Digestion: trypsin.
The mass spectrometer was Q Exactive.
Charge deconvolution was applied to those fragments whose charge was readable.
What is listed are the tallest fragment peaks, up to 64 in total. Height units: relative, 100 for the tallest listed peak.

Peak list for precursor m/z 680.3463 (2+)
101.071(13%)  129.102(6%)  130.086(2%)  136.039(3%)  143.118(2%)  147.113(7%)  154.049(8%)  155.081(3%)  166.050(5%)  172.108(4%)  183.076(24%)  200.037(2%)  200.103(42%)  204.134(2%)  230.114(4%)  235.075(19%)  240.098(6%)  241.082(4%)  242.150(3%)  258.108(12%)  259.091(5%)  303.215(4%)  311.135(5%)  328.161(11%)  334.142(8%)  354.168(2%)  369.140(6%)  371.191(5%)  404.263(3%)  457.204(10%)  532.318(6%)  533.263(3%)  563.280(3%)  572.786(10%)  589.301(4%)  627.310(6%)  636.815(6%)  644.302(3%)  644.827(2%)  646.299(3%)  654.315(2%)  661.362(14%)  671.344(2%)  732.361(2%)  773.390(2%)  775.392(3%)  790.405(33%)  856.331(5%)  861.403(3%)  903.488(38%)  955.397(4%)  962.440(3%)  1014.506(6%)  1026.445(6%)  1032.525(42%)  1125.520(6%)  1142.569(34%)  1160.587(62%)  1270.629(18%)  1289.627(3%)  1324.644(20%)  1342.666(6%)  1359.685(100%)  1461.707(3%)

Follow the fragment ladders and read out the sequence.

Precursor m/z 680.3463, charge 2+, neutral mass 1358.678 Da.

y series | from C-terminus | start H2O + H+ (19.018):
y1 147.113: +128.095 = K
y2 303.215: +156.102 = R
y3 404.263: +101.048 = T
y4 532.318: +128.055 = Q
y5 661.362: +129.044 = E
y6 790.405: +129.043 = E
y7 903.488: +113.083 = L/I
y8 1032.525: +129.037 = E
y9 1160.587: +128.062 = Q
Between the last y ion and the whole peptide (MH+): 199.10 = tentatively A + Q, order unknown

The b series goes from the N-terminus, and its starting value is a proton (1.007):
b2 200.103: +199.096 = tentatively A + Q, order unknown
b3 328.161: +128.058 = Q
b4 457.204: +129.043 = E

That gives {199.096}QELEEQTRK; these steps do not settle the rest. L is written for L/I.

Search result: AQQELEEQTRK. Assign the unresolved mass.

- AQ: calculated 199.096, observed 199.096
Its calculated mass is 1358.679 Da, and the precursor gives 1358.678.

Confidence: 99%
What each peak is:
imm. Q	101.071
y1-H2O	129.102
y1-NH3	130.086
y1	147.113
a2	172.108
b2-NH3	183.076
b2	200.103
int. QT	230.114
int. QE-H2O	240.098
int. EE-H2O	241.082
int. QE	258.108
int. EE	259.091
y2	303.215
b3-NH3	311.135
b3	328.161
int. QEL	371.191
y3	404.263
b4	457.204
y4	532.318
y10(2+)	644.827
y5	661.362
parent-H2O(2+)	671.344
y6	790.405
y7	903.488
y8	1032.525
y9-H2O	1142.569
y9	1160.587
y10-H2O	1270.629
parent	1359.685